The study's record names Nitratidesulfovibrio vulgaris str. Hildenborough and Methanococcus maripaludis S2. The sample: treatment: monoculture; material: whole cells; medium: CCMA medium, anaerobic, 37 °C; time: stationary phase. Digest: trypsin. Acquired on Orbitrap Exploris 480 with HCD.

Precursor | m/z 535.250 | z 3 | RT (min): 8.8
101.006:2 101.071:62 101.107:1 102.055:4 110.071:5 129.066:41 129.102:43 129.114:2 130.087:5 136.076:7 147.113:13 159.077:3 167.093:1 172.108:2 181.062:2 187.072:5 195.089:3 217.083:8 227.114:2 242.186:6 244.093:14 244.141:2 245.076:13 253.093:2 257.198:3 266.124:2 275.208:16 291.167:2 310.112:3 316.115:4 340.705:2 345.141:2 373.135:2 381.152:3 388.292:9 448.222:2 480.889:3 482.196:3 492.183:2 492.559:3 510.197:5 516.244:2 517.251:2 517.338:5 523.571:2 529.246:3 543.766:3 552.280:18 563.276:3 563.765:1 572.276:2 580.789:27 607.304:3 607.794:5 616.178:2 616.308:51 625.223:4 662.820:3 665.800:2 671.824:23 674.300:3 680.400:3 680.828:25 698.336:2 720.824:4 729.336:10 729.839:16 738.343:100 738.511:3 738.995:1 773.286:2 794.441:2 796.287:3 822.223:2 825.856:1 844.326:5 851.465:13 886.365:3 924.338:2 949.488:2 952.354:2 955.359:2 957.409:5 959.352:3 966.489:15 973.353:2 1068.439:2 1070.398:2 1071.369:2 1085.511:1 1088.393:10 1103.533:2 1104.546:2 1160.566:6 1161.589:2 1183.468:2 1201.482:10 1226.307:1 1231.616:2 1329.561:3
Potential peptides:
#1 GADEAGHDGNYELKK, confident
Mods: none
Elemental formula: C67H102N20O26
Backbone bonds with an ion: 14 of 14
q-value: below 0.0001
Organism: Methanococcus maripaludis
Order taken from the database: none
Fragment annotation: 101.071: a2, 101.107: Imm-K, 102.055: Imm-E, 110.071: Imm-H, 129.066: b2, 129.102: y1-H2O, 130.087: y1-NH3, 136.076: Imm-Y, 147.113: y1, 159.077: int(AD-CO), 167.093: int(GH-CO), 187.072: int(AD), 195.089: int(GH), 217.083: int(DE-CO), 242.186: int(LK), 244.093: b3, 245.076: int(DE), 253.093: int(HD), 257.198: y2-H2O, 266.124: int(AGH), 275.208: y2, 310.112: int(GHD), 316.115: int(ADE), 340.705: y5(2+), 345.141: a4, 373.135: b4, 381.152: int(AGHD), 388.292: y3, 516.244: y14(3+), 517.338: y4, 529.246: prec-H2O(3+), 543.766: y9-NH3(2+), 552.280: y9(2+), 572.276: y10-NH3(2+), 580.789: y10(2+), 607.304: y11-H2O(2+), 607.794: y11-NH3(2+), 616.308: y11(2+), 671.824: y12-H2O(2+), 680.400: y5, 680.828: y12(2+), 729.336: y13-H2O(2+), 729.839: y13-NH3(2+), 738.343: y13(2+), 794.441: y6, 851.465: y7, 924.338: b10, 966.489: y8, 1160.566: y10, 1231.616: y11